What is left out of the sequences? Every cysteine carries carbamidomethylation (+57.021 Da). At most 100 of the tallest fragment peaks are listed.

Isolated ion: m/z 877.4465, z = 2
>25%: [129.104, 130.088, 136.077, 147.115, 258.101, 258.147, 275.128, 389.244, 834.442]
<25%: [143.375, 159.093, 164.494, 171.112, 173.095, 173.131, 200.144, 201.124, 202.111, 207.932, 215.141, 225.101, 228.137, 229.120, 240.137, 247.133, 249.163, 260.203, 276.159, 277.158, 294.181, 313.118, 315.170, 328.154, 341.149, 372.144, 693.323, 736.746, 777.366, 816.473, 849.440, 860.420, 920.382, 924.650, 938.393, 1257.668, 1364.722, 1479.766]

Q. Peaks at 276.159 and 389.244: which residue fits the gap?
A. The two peaks differ by 113.085; this matches leucine or isoleucine (L/I), residue mass 113.084.

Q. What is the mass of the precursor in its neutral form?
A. Subtract 1.00728 from the m/z and multiply the result by 2: 1752.878 Da.

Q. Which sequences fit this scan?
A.
- HHN[Deamidated]GFVMNLNSILEK, 98%

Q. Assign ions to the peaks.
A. 129.10 = y1-H2O | 275.13 = b2 | 147.12 = y1 | 258.15 = y2-H2O | 130.09 = y1-NH3 | 389.24 = y3 | 276.16 = y2 | 228.14 = int(NL) | 173.13 = int(SI-CO) | 315.17 = int(LNS) | 938.39 = b8 | 200.14 = int(NL-CO) | 693.32 = b6 | 1364.72 = y12 | 1479.77 = y13 | 247.13 = a2 | 201.12 = int(SI) | 277.16 = y2 13C | 920.38 = b8-H2O | 372.14 = b3-H2O

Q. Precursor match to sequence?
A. Using the theoretical m/z of 877.4381, one obtains an error of +9.5 ppm.